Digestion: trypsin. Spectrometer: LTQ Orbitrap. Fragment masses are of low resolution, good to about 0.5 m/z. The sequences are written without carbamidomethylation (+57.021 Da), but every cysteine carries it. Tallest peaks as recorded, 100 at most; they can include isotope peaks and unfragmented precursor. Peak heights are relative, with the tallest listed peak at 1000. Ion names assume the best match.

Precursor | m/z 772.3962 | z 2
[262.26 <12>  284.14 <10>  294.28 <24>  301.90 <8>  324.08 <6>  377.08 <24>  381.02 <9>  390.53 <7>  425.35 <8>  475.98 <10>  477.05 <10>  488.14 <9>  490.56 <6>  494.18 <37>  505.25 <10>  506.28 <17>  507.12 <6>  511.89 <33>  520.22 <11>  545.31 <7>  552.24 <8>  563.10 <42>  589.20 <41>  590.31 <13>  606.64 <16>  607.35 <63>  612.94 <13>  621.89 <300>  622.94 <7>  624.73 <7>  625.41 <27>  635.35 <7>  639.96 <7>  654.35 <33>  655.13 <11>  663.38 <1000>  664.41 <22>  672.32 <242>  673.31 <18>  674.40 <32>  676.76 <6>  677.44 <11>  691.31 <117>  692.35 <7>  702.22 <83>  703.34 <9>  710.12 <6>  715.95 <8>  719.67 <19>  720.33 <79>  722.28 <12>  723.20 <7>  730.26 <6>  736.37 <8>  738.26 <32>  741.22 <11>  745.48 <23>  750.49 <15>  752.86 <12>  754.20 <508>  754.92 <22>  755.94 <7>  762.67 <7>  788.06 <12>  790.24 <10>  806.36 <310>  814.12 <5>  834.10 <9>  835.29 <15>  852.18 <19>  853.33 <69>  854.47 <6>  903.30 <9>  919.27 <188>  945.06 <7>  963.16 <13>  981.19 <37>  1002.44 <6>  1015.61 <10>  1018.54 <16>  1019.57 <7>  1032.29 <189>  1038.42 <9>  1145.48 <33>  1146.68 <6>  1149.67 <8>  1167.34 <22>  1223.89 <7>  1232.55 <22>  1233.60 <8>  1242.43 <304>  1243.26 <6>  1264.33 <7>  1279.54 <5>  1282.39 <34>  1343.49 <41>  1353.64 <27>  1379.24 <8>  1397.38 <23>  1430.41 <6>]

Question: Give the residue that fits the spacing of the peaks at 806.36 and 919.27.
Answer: The gap is 112.91, which matches leucine or isoleucine (L/I), residue mass 113.08.

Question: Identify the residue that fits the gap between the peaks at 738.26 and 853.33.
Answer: Measured gap 115.07 versus residue mass 115.03: a match to aspartate (D).

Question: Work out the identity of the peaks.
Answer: 377.08 y3+, 494.18 b5-H2O+, 563.10 y5+, 607.35 b6-H2O+, 621.89 y11++, 625.41 b6+, 663.38 y12-H2O++, 672.32 y12++, 691.31 y6+, 692.35 y6+ 13C, 720.33 b7-H2O+, 738.26 b7+, 806.36 y7+, 853.33 b8+, 854.47 b8+ 13C, 919.27 y8+, 981.19 b9+, 1032.29 y9+, 1145.48 y10+, 1146.68 y10+ 13C, 1167.34 b11+, 1242.43 y11+, 1243.26 y11+ 13C, 1282.39 b12+, 1343.49 y12+, 1397.38 b13+

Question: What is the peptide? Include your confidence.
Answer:
- ISTPILIDQGEDDK: 99%

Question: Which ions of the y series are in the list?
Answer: y3, y5, y6, y7, y8, y9, y10, y11 and y12.

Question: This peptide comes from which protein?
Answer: S-formylglutathione hydrolase (B1150F11.18-1, A0A0P0VCK9), residues 224 to 237; number of other genes with the same peptide: 1.

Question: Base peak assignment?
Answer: Peak at m/z 663.38, assigned y12-H2O++: the last 12 residues (TPILIDQGEDDK), charge 2+ after loss of water.